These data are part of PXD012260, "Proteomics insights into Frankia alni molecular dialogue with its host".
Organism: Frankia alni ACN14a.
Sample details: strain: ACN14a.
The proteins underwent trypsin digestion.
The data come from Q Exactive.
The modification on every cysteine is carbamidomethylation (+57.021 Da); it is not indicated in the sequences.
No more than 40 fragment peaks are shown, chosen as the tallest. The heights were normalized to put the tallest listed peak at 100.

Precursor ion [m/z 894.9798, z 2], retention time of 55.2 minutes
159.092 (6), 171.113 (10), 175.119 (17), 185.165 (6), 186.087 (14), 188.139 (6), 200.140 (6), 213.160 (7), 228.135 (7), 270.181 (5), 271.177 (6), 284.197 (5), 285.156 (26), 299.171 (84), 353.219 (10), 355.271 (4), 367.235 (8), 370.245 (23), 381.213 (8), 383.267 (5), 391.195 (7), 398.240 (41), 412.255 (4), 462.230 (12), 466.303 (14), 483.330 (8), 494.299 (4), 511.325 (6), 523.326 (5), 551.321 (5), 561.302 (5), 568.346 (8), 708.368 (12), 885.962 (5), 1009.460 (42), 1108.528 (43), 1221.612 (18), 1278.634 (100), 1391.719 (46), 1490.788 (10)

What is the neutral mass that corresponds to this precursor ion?
1787.945 Da, from (m/z − 1.00728) × 2.

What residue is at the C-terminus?
R, that is, arginine.

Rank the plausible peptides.
IGQVIGLVDGEFVASER - high, 99%

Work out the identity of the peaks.
171.113 b2
175.119 y1
185.165 VI-CO internal
186.087 GQ internal
200.140 QV-CO internal
213.160 VI internal
228.135 QV internal
270.181 VIG internal
271.177 a3
284.197 IGL internal
285.156 GQV internal
299.171 b3
370.245 a4
381.213 b4-NH3
383.267 VIGL internal
391.195 y3
398.240 b4
462.230 y4
483.330 a5
494.299 b5-NH3
511.325 b5
551.321 b6-NH3
561.302 y5
568.346 b6
708.368 y6
1009.460 y9
1108.528 y10
1221.612 y11
1278.634 y12
1391.719 y13
1490.788 y14

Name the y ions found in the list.
y1, y3, y4, y5, y6, y9, y10, y11, y12, y13 and y14.